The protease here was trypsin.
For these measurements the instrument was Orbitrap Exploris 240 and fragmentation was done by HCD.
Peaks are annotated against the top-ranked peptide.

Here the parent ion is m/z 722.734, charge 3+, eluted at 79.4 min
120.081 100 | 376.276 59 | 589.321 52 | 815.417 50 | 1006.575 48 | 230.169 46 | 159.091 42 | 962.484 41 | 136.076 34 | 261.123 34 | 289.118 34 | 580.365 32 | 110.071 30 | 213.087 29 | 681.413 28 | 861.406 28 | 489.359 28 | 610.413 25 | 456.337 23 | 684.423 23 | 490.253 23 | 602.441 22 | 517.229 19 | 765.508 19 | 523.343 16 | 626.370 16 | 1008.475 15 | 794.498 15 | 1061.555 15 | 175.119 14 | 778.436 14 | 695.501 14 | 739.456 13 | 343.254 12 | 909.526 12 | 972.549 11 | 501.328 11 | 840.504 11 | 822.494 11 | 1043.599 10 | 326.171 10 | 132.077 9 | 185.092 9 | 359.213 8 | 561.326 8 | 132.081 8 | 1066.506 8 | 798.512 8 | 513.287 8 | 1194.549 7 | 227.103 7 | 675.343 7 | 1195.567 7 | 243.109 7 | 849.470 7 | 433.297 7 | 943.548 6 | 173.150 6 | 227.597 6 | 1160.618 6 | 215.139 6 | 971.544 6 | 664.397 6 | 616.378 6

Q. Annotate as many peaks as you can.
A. imm. F 120.081 | y1 376.276 | b3 589.321 | b5 815.417 | y7 1006.575 | cleaved tag 230.169 | b6 962.484 | y3 580.365 | internal PD 213.087 | y4 681.413 | b2 490.253 | y2 523.343 | y5 794.498 | b7 1061.555 | y6 909.526 | internal VPE 326.171 | internal PD-CO 185.092 | b1 359.213 | a3 561.326 | internal PE 227.103 | b8 1160.618 | internal LT 215.139

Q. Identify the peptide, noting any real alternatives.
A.
- [+229.1629]-EMVPEFVVPDLTGFK[+229.1629]	99%

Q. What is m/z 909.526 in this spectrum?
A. The ion observed at m/z 909.526 is y6. It represents the last 6 residues (DLTGFK), charge 1+.